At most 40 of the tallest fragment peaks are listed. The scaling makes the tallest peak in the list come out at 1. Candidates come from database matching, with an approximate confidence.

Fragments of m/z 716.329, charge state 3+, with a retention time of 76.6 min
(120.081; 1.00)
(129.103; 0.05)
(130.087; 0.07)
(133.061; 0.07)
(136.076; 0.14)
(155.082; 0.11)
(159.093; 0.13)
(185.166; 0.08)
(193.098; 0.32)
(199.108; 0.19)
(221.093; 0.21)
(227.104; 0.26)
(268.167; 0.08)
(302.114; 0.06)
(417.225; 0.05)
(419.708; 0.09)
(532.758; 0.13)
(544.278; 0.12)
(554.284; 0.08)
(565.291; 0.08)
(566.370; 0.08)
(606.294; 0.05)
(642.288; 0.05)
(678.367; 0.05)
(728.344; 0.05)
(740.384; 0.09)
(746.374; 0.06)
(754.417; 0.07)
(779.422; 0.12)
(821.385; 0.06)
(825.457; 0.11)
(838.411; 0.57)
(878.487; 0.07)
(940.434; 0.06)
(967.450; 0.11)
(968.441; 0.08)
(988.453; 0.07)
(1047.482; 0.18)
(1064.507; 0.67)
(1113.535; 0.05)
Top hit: VIPGLMAC[+45.9877]GEAAC[+45.9877]VSVHGANR
Match confidence: about even, 60%
Measured neutral mass: 2145.965 Da
Peak identities:
(120.081; 1.00) n/a
(129.103; 0.05) n/a
(130.087; 0.07) n/a
(133.061; 0.07) n/a
(136.076; 0.14) n/a
(155.082; 0.11) n/a
(159.093; 0.13) n/a
(185.166; 0.08) a2
(193.098; 0.32) n/a
(199.108; 0.19) n/a
(221.093; 0.21) n/a
(227.104; 0.26) n/a
(268.167; 0.08) n/a
(302.114; 0.06) n/a
(417.225; 0.05) y4
(419.708; 0.09) n/a
(532.758; 0.13) n/a
(544.278; 0.12) n/a
(554.284; 0.08) y5
(565.291; 0.08) n/a
(566.370; 0.08) n/a
(606.294; 0.05) n/a
(642.288; 0.05) n/a
(678.367; 0.05) n/a
(728.344; 0.05) n/a
(740.384; 0.09) y7
(746.374; 0.06) n/a
(754.417; 0.07) n/a
(779.422; 0.12) n/a
(821.385; 0.06) n/a
(825.457; 0.11) n/a
(838.411; 0.57) n/a
(878.487; 0.07) n/a
(940.434; 0.06) n/a
(967.450; 0.11) n/a
(968.441; 0.08) n/a
(988.453; 0.07) y9
(1047.482; 0.18) n/a
(1064.507; 0.67) n/a
(1113.535; 0.05) n/a

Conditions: The sample material stems from Saccharomyces cerevisiae. Conditions of this sample: material: mitochondria; method: Orbitrap Exploris 480, DDA positive mode. The protease here was trypsin.